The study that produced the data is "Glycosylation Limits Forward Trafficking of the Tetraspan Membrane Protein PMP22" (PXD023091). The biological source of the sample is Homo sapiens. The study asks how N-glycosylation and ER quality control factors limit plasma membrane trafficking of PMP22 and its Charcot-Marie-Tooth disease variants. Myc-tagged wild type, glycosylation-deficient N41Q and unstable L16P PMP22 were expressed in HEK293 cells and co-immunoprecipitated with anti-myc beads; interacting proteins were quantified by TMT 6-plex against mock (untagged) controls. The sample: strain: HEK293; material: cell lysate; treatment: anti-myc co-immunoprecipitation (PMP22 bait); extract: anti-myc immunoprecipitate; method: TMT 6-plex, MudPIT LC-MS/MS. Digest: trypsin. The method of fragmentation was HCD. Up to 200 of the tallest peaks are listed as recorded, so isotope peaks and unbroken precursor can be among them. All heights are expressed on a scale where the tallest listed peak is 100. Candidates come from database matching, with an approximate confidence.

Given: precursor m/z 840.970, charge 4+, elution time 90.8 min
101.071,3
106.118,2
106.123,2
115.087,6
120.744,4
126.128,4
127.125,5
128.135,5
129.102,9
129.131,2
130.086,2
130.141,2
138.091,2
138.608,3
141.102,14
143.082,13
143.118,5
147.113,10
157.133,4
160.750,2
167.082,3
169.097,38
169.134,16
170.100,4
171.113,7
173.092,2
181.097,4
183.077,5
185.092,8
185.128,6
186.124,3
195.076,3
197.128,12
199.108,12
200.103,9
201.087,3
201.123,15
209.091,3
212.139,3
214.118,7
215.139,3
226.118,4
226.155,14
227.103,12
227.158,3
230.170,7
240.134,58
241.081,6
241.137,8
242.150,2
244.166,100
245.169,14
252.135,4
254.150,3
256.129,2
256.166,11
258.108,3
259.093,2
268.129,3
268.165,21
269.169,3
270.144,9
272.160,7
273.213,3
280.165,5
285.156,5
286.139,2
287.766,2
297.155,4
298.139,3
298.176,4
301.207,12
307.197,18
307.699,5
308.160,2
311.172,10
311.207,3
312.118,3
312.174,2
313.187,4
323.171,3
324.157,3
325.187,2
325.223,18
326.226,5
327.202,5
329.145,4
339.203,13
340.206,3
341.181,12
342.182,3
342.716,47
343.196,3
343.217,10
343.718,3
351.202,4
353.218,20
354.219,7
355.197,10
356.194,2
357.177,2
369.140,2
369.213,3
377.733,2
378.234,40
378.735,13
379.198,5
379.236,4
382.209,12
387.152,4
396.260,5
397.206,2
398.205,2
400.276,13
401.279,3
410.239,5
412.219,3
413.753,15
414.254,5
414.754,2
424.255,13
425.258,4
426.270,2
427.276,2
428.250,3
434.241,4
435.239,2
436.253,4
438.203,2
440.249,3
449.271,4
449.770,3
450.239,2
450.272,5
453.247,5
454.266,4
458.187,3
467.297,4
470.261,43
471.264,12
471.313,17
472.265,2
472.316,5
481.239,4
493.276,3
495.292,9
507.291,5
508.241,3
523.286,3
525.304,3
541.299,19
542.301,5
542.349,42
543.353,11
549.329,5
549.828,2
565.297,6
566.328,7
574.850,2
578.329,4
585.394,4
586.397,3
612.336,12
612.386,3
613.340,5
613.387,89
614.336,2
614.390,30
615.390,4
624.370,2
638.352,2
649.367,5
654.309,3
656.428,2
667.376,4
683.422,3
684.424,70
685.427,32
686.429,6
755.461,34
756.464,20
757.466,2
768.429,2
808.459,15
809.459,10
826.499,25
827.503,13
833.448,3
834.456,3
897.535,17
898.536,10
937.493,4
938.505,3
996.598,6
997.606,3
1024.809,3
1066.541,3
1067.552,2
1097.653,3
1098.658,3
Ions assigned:
m/z 126.128: reporter
m/z 127.125: reporter
m/z 128.135: reporter
m/z 129.131: reporter
m/z 130.141: reporter
m/z 230.170: intact tag
m/z 273.213: a1
m/z 301.207: b1
m/z 400.276: b2
m/z 401.279: b2 isotope
m/z 585.394: a4
m/z 586.397: a4 isotope
m/z 613.387: b4
m/z 614.390: b4 isotope
m/z 615.390: b4 2nd isotope
m/z 656.428: a5
m/z 684.424: b5
m/z 685.427: b5 isotope
m/z 686.429: b5 2nd isotope
m/z 755.461: b6
m/z 756.464: b6 isotope
m/z 757.466: b6 2nd isotope
Hits:
- (tmt)-AVVNAAIPAYHLRDLIK(tmt)SMLHDDPSR - low
Precursor neutral mass: 3359.851 Da